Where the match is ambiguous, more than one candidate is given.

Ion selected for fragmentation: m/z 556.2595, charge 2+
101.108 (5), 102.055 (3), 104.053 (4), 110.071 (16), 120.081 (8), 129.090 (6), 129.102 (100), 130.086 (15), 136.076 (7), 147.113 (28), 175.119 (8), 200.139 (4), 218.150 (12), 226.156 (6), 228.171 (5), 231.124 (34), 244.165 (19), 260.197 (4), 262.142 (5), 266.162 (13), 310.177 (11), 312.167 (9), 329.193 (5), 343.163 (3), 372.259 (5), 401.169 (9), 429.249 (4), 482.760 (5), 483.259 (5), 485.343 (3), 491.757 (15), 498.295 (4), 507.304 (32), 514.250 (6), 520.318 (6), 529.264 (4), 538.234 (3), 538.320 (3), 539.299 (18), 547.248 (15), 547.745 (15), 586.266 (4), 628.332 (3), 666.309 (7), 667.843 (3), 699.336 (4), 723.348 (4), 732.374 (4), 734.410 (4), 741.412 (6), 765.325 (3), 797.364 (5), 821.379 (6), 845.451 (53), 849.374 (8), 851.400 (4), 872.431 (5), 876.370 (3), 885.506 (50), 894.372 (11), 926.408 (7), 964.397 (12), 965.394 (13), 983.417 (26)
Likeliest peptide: KGEMTSMEAK - high
Precursor error: -0.4 ppm
Bond coverage: 8 of 9
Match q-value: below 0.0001
Protein match: Large ribosomal subunit assembly factor BipA (bipA, F0RG99)
Location: 421-430
Observed mass: 1110.504 Da
Stretches of unproven order: S6-M7
Fragment assignments: a1 (101.108), Imm-E (102.055), Imm-M (104.053), y1-H2O (129.102), y1-NH3 (130.086), y1 (147.113), y2-H2O (200.139), y2 (218.150), b5 (547.248), p-NH3²⁺ (547.745), y6 (666.309), b7 (765.325), y7 (797.364), b8-H2O (876.370), b8 (894.372), y8 (926.408), b9 (965.394), y9 (983.417)
Likely also present: VKGEDVIKPK (2+), giving b2 (228.171), y2 (244.165), y3 (372.259), y4 (485.343), b5 (529.264), b6 (628.332), b7 (741.412), y8 (885.506)

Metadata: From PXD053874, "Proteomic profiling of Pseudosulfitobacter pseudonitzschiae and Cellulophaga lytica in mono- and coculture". The study's record names Cellulophaga lytica and Pseudosulfitobacter pseudonitzschiae. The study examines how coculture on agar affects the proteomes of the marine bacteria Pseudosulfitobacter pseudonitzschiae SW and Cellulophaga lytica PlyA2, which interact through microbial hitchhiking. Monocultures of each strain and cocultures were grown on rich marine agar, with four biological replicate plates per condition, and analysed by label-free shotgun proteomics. Sample conditions: material: cells from agar colonies; medium: RMAR agar (1.2% agar). The enzyme used for digestion was trypsin. Instrument: Orbitrap Exploris 480 (fragmentation by HCD).